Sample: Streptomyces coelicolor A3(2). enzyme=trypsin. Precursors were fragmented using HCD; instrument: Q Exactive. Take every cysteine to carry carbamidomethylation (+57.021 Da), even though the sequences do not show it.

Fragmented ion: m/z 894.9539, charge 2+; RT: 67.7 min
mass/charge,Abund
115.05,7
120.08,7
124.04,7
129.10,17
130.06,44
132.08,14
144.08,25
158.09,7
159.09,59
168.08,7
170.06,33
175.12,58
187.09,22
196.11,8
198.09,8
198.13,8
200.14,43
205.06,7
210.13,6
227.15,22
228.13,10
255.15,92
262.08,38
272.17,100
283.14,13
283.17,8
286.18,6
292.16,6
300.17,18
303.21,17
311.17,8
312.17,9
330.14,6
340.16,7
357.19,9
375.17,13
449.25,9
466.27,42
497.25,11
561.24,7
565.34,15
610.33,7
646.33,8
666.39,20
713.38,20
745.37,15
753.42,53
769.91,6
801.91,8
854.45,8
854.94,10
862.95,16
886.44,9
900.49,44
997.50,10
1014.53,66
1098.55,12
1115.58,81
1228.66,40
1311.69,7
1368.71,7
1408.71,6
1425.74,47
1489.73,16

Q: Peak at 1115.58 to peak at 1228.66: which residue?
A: Delta = 113.08; match: leucine or isoleucine (L/I) (residue mass 113.08).

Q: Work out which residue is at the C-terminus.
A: Arginine, i.e. R.

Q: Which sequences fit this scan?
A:
  WLGGM(ox)LTNFSTVYKR [secure, 99%]

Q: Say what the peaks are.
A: 272.17: a_2, 1115.58: y_9, 1014.53: y_8, 159.09: Imm-W, 175.12: y_1, 753.42: y_6, 1425.74: y_13-64, 900.49: y_7, 466.27: y_3, 1228.66: y_10, 262.08: int GGM(ox), 713.38: y_13-64^2, 666.39: y_5, 300.17: b_2, 303.21: y_2, 1489.73: y_13, 862.95: p-64^2, 745.37: y_13^2, 565.34: y_4, 375.17: int LGGM(ox), 1098.55: y_9-17, 497.25: b_5-64, 228.13: int LGG, 997.50: y_8-17, 449.25: y_3-17, 357.19: b_3, 886.44: p-17^2, 801.91: y_14^2, 1311.69: y_11-64, 1368.71: y_12-64, 205.06: int GM(ox), 561.24: b_5, 120.08: Imm-F, 610.33: b_6-64, 158.09: y_1-17, 286.18: y_2-17, 769.91: y_14-64^2, 292.16: int YK

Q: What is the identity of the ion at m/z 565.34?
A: Identity of m/z 565.34: y_4 - the last 4 residues (VYKR), charge 1+.

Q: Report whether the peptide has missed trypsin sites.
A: 1 left uncut: after K14.